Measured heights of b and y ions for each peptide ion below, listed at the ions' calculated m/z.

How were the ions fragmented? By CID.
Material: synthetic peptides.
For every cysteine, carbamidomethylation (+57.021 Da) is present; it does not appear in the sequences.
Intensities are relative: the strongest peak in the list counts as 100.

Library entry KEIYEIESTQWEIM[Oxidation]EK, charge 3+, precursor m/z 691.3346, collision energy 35
mz 212.099; abundance 1; ion y3^2,
mz 258.145; abundance 3; ion b2,
mz 276.155; abundance 7; ion y2,
mz 332.171; abundance 1; ion b5^2,
mz 333.162; abundance 1; ion y5^2,
mz 371.229; abundance 6; ion b3,
mz 388.713; abundance 1; ion b6^2,
mz 423.191; abundance 36; ion y3,
mz 426.202; abundance 21; ion y6^2,
mz 453.234; abundance 8; ion b7^2,
mz 490.231; abundance 11; ion y7^2,
mz 496.750; abundance 4; ion b8^2,
mz 534.292; abundance 7; ion b4,
mz 536.275; abundance 37; ion y4,
mz 540.755; abundance 9; ion y8^2,
mz 547.274; abundance 4; ion b9^2,
mz 584.271; abundance 16; ion y9^2,
mz 611.304; abundance 41; ion b10^2,
mz 648.792; abundance 17; ion y10^2,
mz 663.335; abundance 41; ion b5,
mz 665.317; abundance 59; ion y5,
mz 704.343; abundance 15; ion b11^2,
mz 705.334; abundance 6; ion y11^2,
mz 768.864; abundance 41; ion b12^2,
mz 769.856; abundance 3; ion y12^2,
mz 776.419; abundance 23; ion b6,
mz 825.406; abundance 38; ion b13^2,
mz 851.387; abundance 100; ion y13^2,
mz 851.397; abundance 100; ion y6,
mz 898.924; abundance 16; ion b14^2,
mz 905.461; abundance 31; ion b7,
mz 907.930; abundance 4; ion y14^2,
mz 963.445; abundance 28; ion b15^2,
mz 972.451; abundance 3; ion y15^2,
mz 979.455; abundance 19; ion y7,
mz 992.494; abundance 10; ion b8,
mz 1080.503; abundance 3; ion y8,
mz 1093.541; abundance 9; ion b9,
mz 1167.535; abundance 8; ion y9,
mz 1221.600; abundance 18; ion b10,
mz 1296.578; abundance 1; ion y10,
mz 1407.679; abundance 1; ion b11,
mz 1409.662; abundance 1; ion y11,
mz 1536.722; abundance 1; ion b12,
mz 1649.806; abundance 1; ion b13

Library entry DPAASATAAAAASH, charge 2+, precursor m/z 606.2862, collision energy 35
mz 213.087; abundance 6; ion b2,
mz 243.109; abundance 7; ion y2,
mz 284.124; abundance 34; ion b3,
mz 314.146; abundance 13; ion y3,
mz 350.175; abundance 1; ion y8^2,
mz 355.161; abundance 47; ion b4,
mz 385.183; abundance 23; ion y4,
mz 429.209; abundance 2; ion y10^2,
mz 442.193; abundance 30; ion b5,
mz 456.220; abundance 28; ion y5,
mz 500.246; abundance 5; ion y12^2,
mz 513.230; abundance 31; ion b6,
mz 527.257; abundance 56; ion y6,
mz 548.773; abundance 44; ion y13^2,
mz 598.294; abundance 86; ion y7,
mz 614.278; abundance 15; ion b7,
mz 685.315; abundance 23; ion b8,
mz 699.342; abundance 69; ion y8,
mz 756.352; abundance 32; ion b9,
mz 770.379; abundance 46; ion y9,
mz 827.389; abundance 25; ion b10,
mz 857.411; abundance 100; ion y10,
mz 898.427; abundance 19; ion b11,
mz 928.448; abundance 27; ion y11,
mz 969.464; abundance 8; ion b12,
mz 999.485; abundance 7; ion y12,
mz 1056.496; abundance 22; ion b13,
mz 1096.538; abundance 1; ion y13

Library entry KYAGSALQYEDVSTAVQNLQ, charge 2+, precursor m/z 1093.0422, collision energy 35
mz 363.203; abundance 1; ion b3,
mz 374.203; abundance 3; ion y3,
mz 420.224; abundance 1; ion b4,
mz 502.262; abundance 15; ion y4,
mz 507.256; abundance 4; ion b5,
mz 556.275; abundance 1; ion b10^2,
mz 578.293; abundance 6; ion b6,
mz 601.330; abundance 11; ion y5,
mz 663.322; abundance 1; ion b12^2,
mz 672.367; abundance 6; ion y6,
mz 691.377; abundance 14; ion b7,
mz 706.838; abundance 1; ion b13^2,
mz 757.362; abundance 2; ion b14^2,
mz 773.415; abundance 8; ion y7,
mz 792.881; abundance 3; ion b15^2,
mz 819.436; abundance 25; ion b8,
mz 842.415; abundance 7; ion b16^2,
mz 860.447; abundance 34; ion y8,
mz 906.444; abundance 6; ion b17^2,
mz 959.516; abundance 9; ion y9,
mz 963.466; abundance 27; ion b18^2,
mz 982.499; abundance 27; ion b9,
mz 1020.008; abundance 100; ion b19^2,
mz 1074.543; abundance 36; ion y10,
mz 1111.542; abundance 19; ion b10,
mz 1203.585; abundance 13; ion y11,
mz 1226.569; abundance 17; ion b11,
mz 1325.637; abundance 89; ion b12,
mz 1366.649; abundance 20; ion y12,
mz 1412.669; abundance 19; ion b13,
mz 1494.707; abundance 12; ion y13,
mz 1513.717; abundance 22; ion b14,
mz 1584.754; abundance 31; ion b15,
mz 1607.791; abundance 4; ion y14,
mz 1678.828; abundance 1; ion y15,
mz 1683.822; abundance 49; ion b16,
mz 1765.860; abundance 1; ion y16,
mz 1811.881; abundance 15; ion b17,
mz 1822.882; abundance 4; ion y17,
mz 1893.919; abundance 2; ion y18,
mz 1925.924; abundance 3; ion b18

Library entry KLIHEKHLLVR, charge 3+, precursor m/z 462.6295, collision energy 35
mz 175.119; abundance 7; ion y1,
mz 178.139; abundance 1; ion b3^2,
mz 194.139; abundance 1; ion y3^2,
mz 242.186; abundance 3; ion b2,
mz 246.668; abundance 1; ion b4^2,
mz 274.187; abundance 4; ion y2,
mz 311.190; abundance 1; ion b5^2,
mz 319.211; abundance 100; ion y5^2,
mz 355.270; abundance 4; ion b3,
mz 375.237; abundance 13; ion b6^2,
mz 383.258; abundance 25; ion y6^2,
mz 387.271; abundance 29; ion y3,
mz 443.767; abundance 14; ion b7^2,
mz 447.780; abundance 13; ion y7^2,
mz 492.329; abundance 14; ion b4,
mz 500.309; abundance 53; ion b8^2,
mz 500.355; abundance 53; ion y4,
mz 516.309; abundance 42; ion y8^2,
mz 556.851; abundance 6; ion b9^2,
mz 572.851; abundance 89; ion y9^2,
mz 606.385; abundance 6; ion b10^2,
mz 621.372; abundance 31; ion b5,
mz 629.393; abundance 82; ion y10^2,
mz 637.414; abundance 28; ion y5,
mz 749.467; abundance 18; ion b6,
mz 765.509; abundance 4; ion y6,
mz 886.526; abundance 1; ion b7,
mz 894.552; abundance 4; ion y7,
mz 1031.611; abundance 1; ion y8,
mz 1112.694; abundance 1; ion b9

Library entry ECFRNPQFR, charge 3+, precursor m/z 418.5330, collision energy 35
mz 161.597; abundance 1; ion y2^2,
mz 175.119; abundance 5; ion y1,
mz 274.153; abundance 100; ion y4^2,
mz 290.081; abundance 4; ion b2,
mz 297.129; abundance 1; ion b4^2,
mz 322.187; abundance 26; ion y2,
mz 331.174; abundance 4; ion y5^2,
mz 354.150; abundance 2; ion b5^2,
mz 402.677; abundance 12; ion b6^2,
mz 409.225; abundance 47; ion y6^2,
mz 437.149; abundance 1; ion b3,
mz 450.246; abundance 11; ion y3,
mz 466.706; abundance 2; ion b7^2,
mz 482.759; abundance 22; ion y7^2,
mz 540.240; abundance 3; ion b8^2,
mz 547.299; abundance 13; ion y4,
mz 562.775; abundance 3; ion y8^2,
mz 593.250; abundance 1; ion b4,
mz 661.342; abundance 3; ion y5,
mz 707.293; abundance 2; ion b5

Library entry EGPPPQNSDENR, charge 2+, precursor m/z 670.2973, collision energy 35
mz 284.124; abundance 1; ion b3,
mz 289.162; abundance 4; ion y2,
mz 381.177; abundance 1; ion b4,
mz 418.204; abundance 5; ion y3,
mz 478.230; abundance 1; ion b5,
mz 480.212; abundance 2; ion y8^2,
mz 528.739; abundance 14; ion y9^2,
mz 533.231; abundance 6; ion y4,
mz 577.265; abundance 100; ion y10^2,
mz 605.776; abundance 3; ion y11^2,
mz 606.288; abundance 3; ion b6,
mz 620.263; abundance 14; ion y5,
mz 720.331; abundance 1; ion b7,
mz 734.306; abundance 15; ion y6,
mz 807.363; abundance 1; ion b8,
mz 862.365; abundance 2; ion y7,
mz 922.390; abundance 1; ion b9,
mz 959.418; abundance 20; ion y8,
mz 1051.433; abundance 1; ion b10,
mz 1056.470; abundance 9; ion y9,
mz 1153.523; abundance 1; ion y10,
mz 1165.476; abundance 1; ion b11

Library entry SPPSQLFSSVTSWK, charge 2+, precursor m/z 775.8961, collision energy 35
mz 282.145; abundance 4; ion b3,
mz 333.192; abundance 6; ion y2,
mz 369.177; abundance 4; ion b4,
mz 420.224; abundance 12; ion y3,
mz 471.240; abundance 1; ion y8^2,
mz 497.235; abundance 12; ion b5,
mz 521.272; abundance 20; ion y4,
mz 610.320; abundance 31; ion b6,
mz 620.340; abundance 8; ion y5,
mz 635.327; abundance 2; ion y11^2,
mz 683.854; abundance 100; ion y12^2,
mz 707.372; abundance 19; ion y6,
mz 732.380; abundance 86; ion y13^2,
mz 757.388; abundance 37; ion b7,
mz 794.404; abundance 45; ion y7,
mz 844.420; abundance 8; ion b8,
mz 931.452; abundance 3; ion b9,
mz 941.473; abundance 83; ion y8,
mz 1030.520; abundance 9; ion b10,
mz 1054.557; abundance 50; ion y9,
mz 1131.568; abundance 8; ion b11,
mz 1182.615; abundance 18; ion y10,
mz 1218.600; abundance 3; ion b12,
mz 1269.647; abundance 18; ion y11,
mz 1366.700; abundance 93; ion y12,
mz 1404.679; abundance 3; ion b13,
mz 1463.753; abundance 1; ion y13

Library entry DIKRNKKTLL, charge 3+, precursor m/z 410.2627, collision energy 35
mz 132.102; abundance 11; ion y1,
mz 179.110; abundance 2; ion b3^2,
mz 229.118; abundance 8; ion b2,
mz 245.186; abundance 4; ion y2,
mz 257.161; abundance 6; ion b4^2,
mz 314.182; abundance 52; ion b5^2,
mz 346.234; abundance 9; ion y3,
mz 357.213; abundance 34; ion b3,
mz 378.230; abundance 28; ion b6^2,
mz 436.787; abundance 55; ion y7^2,
mz 442.277; abundance 14; ion b7^2,
mz 474.329; abundance 6; ion y4,
mz 492.801; abundance 91; ion b8^2,
mz 500.835; abundance 100; ion y8^2,
mz 513.314; abundance 18; ion b4,
mz 549.343; abundance 54; ion b9^2,
mz 557.377; abundance 44; ion y9^2,
mz 602.424; abundance 4; ion y5,
mz 627.357; abundance 16; ion b5,
mz 716.466; abundance 1; ion y6,
mz 755.452; abundance 1; ion b6,
mz 872.568; abundance 1; ion y7,
mz 984.595; abundance 1; ion b8

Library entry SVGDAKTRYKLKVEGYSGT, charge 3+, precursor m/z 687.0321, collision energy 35
mz 244.129; abundance 1; ion b3,
mz 264.119; abundance 1; ion y3,
mz 330.172; abundance 1; ion b7^2,
mz 359.156; abundance 2; ion b4,
mz 408.222; abundance 2; ion b8^2,
mz 427.182; abundance 1; ion y4,
mz 430.193; abundance 1; ion b5,
mz 477.251; abundance 1; ion y9^2,
mz 484.204; abundance 2; ion y5,
mz 489.754; abundance 1; ion b9^2,
mz 541.298; abundance 1; ion y10^2,
mz 553.801; abundance 9; ion b10^2,
mz 558.288; abundance 2; ion b6,
mz 610.343; abundance 5; ion b11^2,
mz 613.246; abundance 7; ion y6,
mz 622.830; abundance 8; ion y11^2,
mz 659.336; abundance 7; ion b7,
mz 674.391; abundance 4; ion b12^2,
mz 712.315; abundance 2; ion y7,
mz 723.925; abundance 5; ion b13^2,
mz 751.404; abundance 5; ion y13^2,
mz 788.446; abundance 16; ion b14^2,
mz 815.437; abundance 7; ion b8,
mz 815.452; abundance 7; ion y14^2,
mz 816.957; abundance 6; ion b15^2,
mz 840.410; abundance 7; ion y8,
mz 850.970; abundance 24; ion y15^2,
mz 898.489; abundance 44; ion b16^2,
mz 908.484; abundance 5; ion y16^2,
mz 936.994; abundance 100; ion y17^2,
mz 942.005; abundance 30; ion b17^2,
mz 953.494; abundance 4; ion y9,
mz 970.515; abundance 29; ion b18^2,
mz 978.500; abundance 1; ion b9,
mz 986.529; abundance 1; ion y18^2,
mz 1081.589; abundance 1; ion y10,
mz 1106.595; abundance 1; ion b10,
mz 1219.679; abundance 1; ion b11,
mz 1244.652; abundance 1; ion y11,
mz 1347.774; abundance 1; ion b12,
mz 1400.753; abundance 1; ion y12,
mz 1446.843; abundance 1; ion b13,
mz 1501.801; abundance 1; ion y13,
mz 1632.907; abundance 1; ion b15

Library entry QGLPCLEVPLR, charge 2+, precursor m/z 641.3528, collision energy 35
mz 186.087; abundance 1; ion b2,
mz 288.203; abundance 1; ion y2,
mz 299.171; abundance 33; ion b3,
mz 385.256; abundance 50; ion y3,
mz 396.224; abundance 3; ion b4,
mz 484.324; abundance 23; ion y4,
mz 492.271; abundance 88; ion y8^2,
mz 548.813; abundance 13; ion y9^2,
mz 556.255; abundance 1; ion b5,
mz 577.324; abundance 1; ion y10^2,
mz 613.367; abundance 21; ion y5,
mz 669.339; abundance 2; ion b6,
mz 726.451; abundance 9; ion y6,
mz 798.381; abundance 5; ion b7,
mz 886.482; abundance 5; ion y7,
mz 897.450; abundance 12; ion b8,
mz 983.534; abundance 100; ion y8,
mz 994.503; abundance 1; ion b9,
mz 1096.618; abundance 2; ion y9,
mz 1107.587; abundance 1; ion b10,
mz 1153.640; abundance 1; ion y10

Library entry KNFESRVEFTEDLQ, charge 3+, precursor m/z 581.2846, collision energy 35
mz 243.145; abundance 1; ion b2,
mz 260.132; abundance 2; ion b4^2,
mz 260.160; abundance 2; ion y2,
mz 375.187; abundance 1; ion y3,
mz 390.214; abundance 1; ion b3,
mz 431.233; abundance 1; ion b7^2,
mz 495.754; abundance 3; ion b8^2,
mz 504.230; abundance 1; ion y4,
mz 519.256; abundance 1; ion b4,
mz 569.288; abundance 13; ion b9^2,
mz 605.278; abundance 1; ion y5,
mz 606.288; abundance 1; ion b5,
mz 612.299; abundance 1; ion y10^2,
mz 619.812; abundance 2; ion b10^2,
mz 676.820; abundance 1; ion y11^2,
mz 684.333; abundance 7; ion b11^2,
mz 741.847; abundance 15; ion b12^2,
mz 750.354; abundance 3; ion y12^2,
mz 752.346; abundance 1; ion y6,
mz 762.389; abundance 2; ion b6,
mz 798.389; abundance 100; ion b13^2,
mz 807.376; abundance 4; ion y13^2,
mz 861.458; abundance 1; ion b7,
mz 881.389; abundance 1; ion y7,
mz 980.457; abundance 1; ion y8,
mz 990.500; abundance 1; ion b8,
mz 1137.569; abundance 1; ion b9,
mz 1223.590; abundance 1; ion y10,
mz 1352.633; abundance 1; ion y11